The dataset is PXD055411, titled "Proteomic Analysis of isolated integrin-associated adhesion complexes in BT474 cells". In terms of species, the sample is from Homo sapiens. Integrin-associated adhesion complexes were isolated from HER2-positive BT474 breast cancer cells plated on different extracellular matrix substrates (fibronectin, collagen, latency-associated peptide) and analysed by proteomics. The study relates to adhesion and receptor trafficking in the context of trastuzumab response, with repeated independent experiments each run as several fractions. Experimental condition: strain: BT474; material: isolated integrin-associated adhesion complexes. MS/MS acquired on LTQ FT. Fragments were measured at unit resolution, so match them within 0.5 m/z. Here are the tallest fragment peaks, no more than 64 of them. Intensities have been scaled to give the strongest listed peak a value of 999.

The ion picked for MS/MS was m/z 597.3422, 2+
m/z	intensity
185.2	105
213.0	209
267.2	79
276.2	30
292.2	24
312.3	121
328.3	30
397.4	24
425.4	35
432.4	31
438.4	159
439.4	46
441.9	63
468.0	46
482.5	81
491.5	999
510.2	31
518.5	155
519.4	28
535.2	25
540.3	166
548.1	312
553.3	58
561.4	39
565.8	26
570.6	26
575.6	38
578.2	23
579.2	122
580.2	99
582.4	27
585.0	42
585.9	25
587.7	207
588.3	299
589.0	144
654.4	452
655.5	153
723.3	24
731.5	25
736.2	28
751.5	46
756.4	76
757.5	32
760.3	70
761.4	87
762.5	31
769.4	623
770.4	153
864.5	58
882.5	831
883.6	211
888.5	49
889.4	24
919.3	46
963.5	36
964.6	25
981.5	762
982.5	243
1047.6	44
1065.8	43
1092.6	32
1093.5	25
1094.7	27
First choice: VP[Oxidation]VP[Oxidation]APVPEIK[Oxidation] - 60% or VP[Oxidation]VPAPVP[Oxidation]EIK[Oxidation] - 25%
Source protein: Titin (TTN, Q8WZ42)
Position in protein: 11108-11118
Organism: Homo sapiens
Observed mass: 1192.670 Da
Explained peaks under the best match:
  276.2 y2 +IK[Oxidation]
  769.4 y7
  882.5 y8 +P[Oxidation]
  441.9 y8++
  981.5 y9 +V
  491.5 y9++
  1094.7 y10 +P[Oxidation]
  548.1 y10++
  213.0 b2 +VP[Oxidation]
  312.3 b3 +V
  425.4 b4 +P[Oxidation]
  751.5 y7-H2O
  864.5 y8-H2O
  963.5 y9-H2O
  482.5 y9-H2O++
  185.2 a2
  761.4 a8
  588.3 prec-H2O++
  770.4 y7 iso1
  883.6 y8 iso1
  982.5 y9 iso1